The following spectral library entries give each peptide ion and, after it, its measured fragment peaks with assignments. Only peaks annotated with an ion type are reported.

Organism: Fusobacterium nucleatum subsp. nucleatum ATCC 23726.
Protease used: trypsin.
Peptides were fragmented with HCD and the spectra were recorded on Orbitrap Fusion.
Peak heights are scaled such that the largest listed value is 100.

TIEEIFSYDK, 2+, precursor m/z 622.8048
#1 120.081 (53) imm F
#2 129.102 (17) y1-H2O
#3 130.086 (7) y1-NH3
#4 136.076 (45) imm Y
#5 147.113 (14) y1
#6 187.144 (100) a2
#7 197.129 (22) b2-H2O
#8 215.139 (22) b2
#9 233.165 (10) int IF-CO
#10 259.093 (13) int EE
#11 261.160 (6) int IF
#12 262.140 (11) y2
#13 372.177 (6) int IEE
#14 425.204 (10) y3
#15 512.236 (19) y4
#16 659.305 (18) y5
#17 772.389 (9) y6
#18 901.433 (7) y7
#19 1030.474 (16) y8
Match confidence: confident

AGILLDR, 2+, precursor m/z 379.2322
#1 86.096 (100) imm L/I
#2 101.071 (5) a2
#3 112.087 (4) imm R-NH3
#4 129.066 (7) b2
#5 143.118 (16) int GI-CO
#6 157.109 (1) y1-H2O
#7 158.093 (10) y1-NH3
#8 171.113 (5) int GI
#9 175.119 (76) y1
#10 199.181 (22) int IL-CO
#11 201.124 (3) int LD-CO
#12 227.176 (8) int IL
#13 229.119 (4) int LD
#14 242.150 (7) b3
#15 273.120 (25) y2-NH3
#16 284.197 (4) int GIL
#17 290.146 (13) y2
#18 342.203 (2) int LLD
#19 386.204 (11) y3-NH3
#20 403.230 (41) y3
#21 499.288 (5) y4-NH3
#22 516.314 (67) y4
#23 629.398 (5) y5
#24 686.420 (11) y6
Match confidence: confident